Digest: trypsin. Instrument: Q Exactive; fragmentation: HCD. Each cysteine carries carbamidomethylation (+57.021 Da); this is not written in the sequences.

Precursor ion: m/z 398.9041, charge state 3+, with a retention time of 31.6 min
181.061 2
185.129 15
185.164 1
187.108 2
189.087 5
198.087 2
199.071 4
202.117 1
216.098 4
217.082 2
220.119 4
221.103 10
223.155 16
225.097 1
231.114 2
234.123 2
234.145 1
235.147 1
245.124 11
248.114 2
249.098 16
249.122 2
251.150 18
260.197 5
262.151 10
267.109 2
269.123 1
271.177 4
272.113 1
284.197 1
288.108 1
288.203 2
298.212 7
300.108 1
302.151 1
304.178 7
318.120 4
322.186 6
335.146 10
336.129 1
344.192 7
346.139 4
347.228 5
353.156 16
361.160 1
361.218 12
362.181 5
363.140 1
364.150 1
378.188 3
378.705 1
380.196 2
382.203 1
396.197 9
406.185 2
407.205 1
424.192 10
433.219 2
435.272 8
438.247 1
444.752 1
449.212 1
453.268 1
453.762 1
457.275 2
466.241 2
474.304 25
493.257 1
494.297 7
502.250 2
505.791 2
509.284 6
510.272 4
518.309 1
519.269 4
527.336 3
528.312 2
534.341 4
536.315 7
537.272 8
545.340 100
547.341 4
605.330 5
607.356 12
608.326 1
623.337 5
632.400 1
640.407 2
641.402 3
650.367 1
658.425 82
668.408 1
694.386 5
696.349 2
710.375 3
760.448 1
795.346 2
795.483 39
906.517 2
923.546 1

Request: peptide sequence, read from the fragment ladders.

The precursor sits at m/z 398.9041 with charge 3+, so the neutral mass is 1193.690 Da.

Reading the y ions from the C-terminus, with water plus a proton (19.018) as the start:
y2 262.151: +243.133 = possibly D + K, or R + S
y3 361.218: +99.067 = V
y4 474.304: +113.086 = L/I
y5 545.340: +71.036 = A
y6 658.425: +113.085 = L/I
y7 795.483: +137.058 = H
y8 923.546: +128.063 = Q
Difference between MH+ and the last y ion: 271.15 = an unread stretch

b-ion series, N-terminus onward, starting at 1.007 (a proton):
b2 185.129: +184.122 = possibly A + L/I
b 650.367: +465.238 = an unread stretch

b 185.129 plus y 923.546 differs from the neutral mass plus two protons by 87.03 = S

The steps fix (184.122 Da)SQHLALV(243.133 Da), where a mass stands for residues that they leave open. Mass does not tell L from I, so L stands for either.

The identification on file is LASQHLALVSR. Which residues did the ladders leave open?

Gap 184.122 -> LA (184.121)
Gap 243.133 -> SR (243.133)
The whole peptide comes to 1193.688 Da, against 1193.690 measured.

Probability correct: 99%
Fragment assignments: 545.34 y5 | 658.43 y6 | 795.48 y7 | 474.30 y4 | 251.15 internal HL | 223.16 internal HL-CO | 353.16 internal SQH | 185.13 b2 | 361.22 y3 | 245.12 y2-NH3 | 262.15 y2 | 335.15 internal SQH-H2O | 424.19 internal ASQH | 435.27 internal HLAL | 344.19 y3-NH3 | 298.21 internal LAL | 322.19 internal HLA | 519.27 b5-H2O | 216.10 internal SQ | 641.40 y6-NH3 | 198.09 internal SQ-H2O | 187.11 internal VS | 466.24 internal SQHL | 528.31 y5-NH3 | 906.52 y8-NH3 | 505.79 y9 2+ | 457.28 y4-NH3 | 284.20 internal ALV | 923.55 y8 | 650.37 b6 | 453.27 y8-H2O 2+ | 453.76 y8-NH3 2+